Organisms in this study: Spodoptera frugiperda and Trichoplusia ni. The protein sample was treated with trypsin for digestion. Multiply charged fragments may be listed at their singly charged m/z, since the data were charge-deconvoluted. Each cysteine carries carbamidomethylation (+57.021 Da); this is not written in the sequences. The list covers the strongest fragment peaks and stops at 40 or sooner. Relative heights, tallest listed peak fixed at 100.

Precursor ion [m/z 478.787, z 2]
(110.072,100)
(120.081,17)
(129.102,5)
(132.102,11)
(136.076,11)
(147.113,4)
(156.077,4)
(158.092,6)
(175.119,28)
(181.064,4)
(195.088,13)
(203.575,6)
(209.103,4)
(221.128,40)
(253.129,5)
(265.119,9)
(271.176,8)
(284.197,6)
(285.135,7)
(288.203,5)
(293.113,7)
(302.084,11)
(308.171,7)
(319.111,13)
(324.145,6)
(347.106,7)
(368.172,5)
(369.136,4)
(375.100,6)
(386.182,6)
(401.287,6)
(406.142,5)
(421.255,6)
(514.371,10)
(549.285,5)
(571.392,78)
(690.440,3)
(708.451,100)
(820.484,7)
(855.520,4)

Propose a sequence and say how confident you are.
TFHGLILR [99%]

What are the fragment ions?
175.119,y1
288.203,y2
401.287,y3
514.371,y4
571.392,y5
708.451,y6
855.520,y7
386.182,b3
158.092,y1-NH3
271.176,y2-NH3
368.172,b3-H2O
221.128,a2
195.088,internal HG
284.197,internal GLI
285.135,internal FH
308.171,internal HGL
421.255,internal HGLI
110.072,immonium H
120.081,immonium F